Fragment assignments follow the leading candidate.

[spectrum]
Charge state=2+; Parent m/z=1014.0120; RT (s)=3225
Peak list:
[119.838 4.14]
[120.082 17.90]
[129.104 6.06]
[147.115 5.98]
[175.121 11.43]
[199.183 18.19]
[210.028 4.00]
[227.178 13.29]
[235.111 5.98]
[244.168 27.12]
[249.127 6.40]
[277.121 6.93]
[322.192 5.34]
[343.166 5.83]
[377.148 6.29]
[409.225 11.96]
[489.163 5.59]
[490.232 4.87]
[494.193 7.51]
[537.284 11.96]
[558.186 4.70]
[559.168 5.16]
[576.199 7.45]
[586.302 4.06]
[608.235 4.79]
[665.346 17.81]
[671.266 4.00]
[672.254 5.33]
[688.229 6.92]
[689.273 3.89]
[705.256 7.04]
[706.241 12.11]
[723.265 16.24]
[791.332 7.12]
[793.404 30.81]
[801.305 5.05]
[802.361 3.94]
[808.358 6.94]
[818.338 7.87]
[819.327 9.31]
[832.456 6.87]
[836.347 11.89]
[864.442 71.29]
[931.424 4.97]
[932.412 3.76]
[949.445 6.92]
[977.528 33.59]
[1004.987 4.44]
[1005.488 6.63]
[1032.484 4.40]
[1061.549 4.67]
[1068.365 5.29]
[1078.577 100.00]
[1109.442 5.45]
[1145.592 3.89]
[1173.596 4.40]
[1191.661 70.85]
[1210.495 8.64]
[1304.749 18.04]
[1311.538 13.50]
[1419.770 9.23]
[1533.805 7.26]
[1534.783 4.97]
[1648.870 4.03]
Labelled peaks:
175.121	y(1) +R
322.192	y(2) +F
409.225	y(3) +S
537.284	y(4) +Q
665.346	y(5) +Q
793.404	y(6) +Q
864.442	y(7) +A
977.528	y(8) +L
1078.577	y(9) +T
1191.661	y(10) +I
1304.749	y(11) +I
1419.770	y(12) +D
235.111	b(2) +FS
494.193	b(5) +GSD
608.235	b(6) +N
723.265	b(7) +D
836.347	b(8) +I
949.445	b(9) +I
1061.549	y(9)-NH3
705.256	b(7)-H2O
706.241	b(7)-NH3
818.338	b(8)-H2O
819.327	b(8)-NH3
931.424	b(9)-H2O
932.412	b(9)-NH3
1032.484	b(10)-H2O
808.358	a(8)
1005.488	p-NH3^2+
199.183	int. II-CO
227.178	int. II
343.166	int. NDI
120.082	Imm-F
Ranked matches:
1. FSGSDNDIITLAQQQSFR (99%)
Mods: none
Error: +16.7 ppm
Explained intensity: 74%
Backbone bonds with an ion: 14 of 17
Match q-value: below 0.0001
Protein: Esterase family protein (KII88_04350, A0AB35FZA4)
Order not fixed by the main ion series: F1-S2, G3-D5

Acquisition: Experimental condition: material: bacterial cells; medium: meat simulation medium; time: exponential growth phase. Enzyme used for proteolysis: trypsin. MS2 spectra: HCD, acquired on Q Exactive HF-X.